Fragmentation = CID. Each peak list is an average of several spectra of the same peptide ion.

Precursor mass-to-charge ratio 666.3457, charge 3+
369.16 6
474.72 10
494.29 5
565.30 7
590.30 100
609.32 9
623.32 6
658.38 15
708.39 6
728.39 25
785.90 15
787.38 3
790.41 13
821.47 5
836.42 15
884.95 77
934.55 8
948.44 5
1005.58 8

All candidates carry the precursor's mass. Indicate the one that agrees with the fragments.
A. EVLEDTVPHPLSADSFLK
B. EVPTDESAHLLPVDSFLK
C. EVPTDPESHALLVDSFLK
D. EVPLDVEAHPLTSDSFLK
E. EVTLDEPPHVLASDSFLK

It's C: EVPTDPESHALLVDSFLK. Looking at matched b and y ions, we get 3 for A, 7 for B, 10 for C, 4 for D and 3 for E.

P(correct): 0.99
Peak labels:
* 494.29 = y4
* 590.30 = y16+++
* 609.32 = y5
* 623.32 = y17+++
* 708.39 = y6
* 728.39 = y13++
* 785.90 = y14++
* 821.47 = y7
* 836.42 = y15++
* 884.95 = y16++
* 934.55 = y8
* 1005.58 = y9